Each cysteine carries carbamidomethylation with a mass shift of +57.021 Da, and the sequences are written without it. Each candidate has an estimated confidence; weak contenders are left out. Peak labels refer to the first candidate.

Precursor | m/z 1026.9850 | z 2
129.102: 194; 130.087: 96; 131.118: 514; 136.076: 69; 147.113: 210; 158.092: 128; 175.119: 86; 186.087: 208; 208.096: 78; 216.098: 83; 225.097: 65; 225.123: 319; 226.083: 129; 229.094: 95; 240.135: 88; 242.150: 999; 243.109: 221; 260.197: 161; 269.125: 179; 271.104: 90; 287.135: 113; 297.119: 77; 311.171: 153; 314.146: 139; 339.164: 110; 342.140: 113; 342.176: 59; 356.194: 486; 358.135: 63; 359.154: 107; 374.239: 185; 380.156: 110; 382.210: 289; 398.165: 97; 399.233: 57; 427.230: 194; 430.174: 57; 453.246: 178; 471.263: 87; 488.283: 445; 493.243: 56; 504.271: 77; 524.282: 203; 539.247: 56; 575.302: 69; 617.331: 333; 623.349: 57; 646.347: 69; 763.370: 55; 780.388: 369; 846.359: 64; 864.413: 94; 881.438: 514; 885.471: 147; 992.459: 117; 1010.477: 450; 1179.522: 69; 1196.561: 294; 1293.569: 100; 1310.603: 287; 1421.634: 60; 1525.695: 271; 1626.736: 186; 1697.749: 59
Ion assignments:
129.102 → y(1)-H2O
130.087 → y(1)-NH3
136.076 → Imm-Y
147.113 → y(1)
158.092 → internal-NA-CO
186.087 → internal-NA
216.098 → internal-SQ
225.123 → b(2)-NH3
229.094 → internal-NN
242.150 → b(2)
243.109 → internal-QN
260.197 → y(2)
269.125 → internal-NAT-H2O
287.135 → internal-NAT
314.146 → internal-QNA
339.164 → b(3)-NH3
342.176 → internal-NNL
356.194 → b(3)
358.135 → internal-ENN
374.239 → y(3)
399.233 → a(4)
427.230 → b(4)
430.174 → internal-NWE
488.283 → y(4)
617.331 → y(5)
763.370 → y(6)-NH3
780.388 → y(6)
864.413 → y(7)-NH3
881.438 → y(7)
1010.477 → y(8)
1179.522 → y(9)-NH3
1196.561 → y(9)
1293.569 → y(10)-NH3
1310.603 → y(10)
1421.634 → y(11)-NH3
1525.695 → y(12)
1626.736 → y(13)
Sequences that fit:
* LQNATSQNWETYENNLK | secure, 99%
Modifications: none | Monoisotopic mass: 2051.9548 Da | Intensity explained: 71% | Neutral mass: 2051.955 Da | Order not fixed by the main ion series: L1-Q2, S6-Q7

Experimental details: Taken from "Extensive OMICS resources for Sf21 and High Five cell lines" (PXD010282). Organisms in this study: Spodoptera frugiperda and Trichoplusia ni. Recorded for this sample: strain: Sf21; material: cells; extract: tryptic peptides, high pH reversed-phase prefractionated; method: MaxQuant Andromeda peak list, HCD FTMS. For digestion, trypsin was used. Note that fragments of known charge are reported as if singly charged.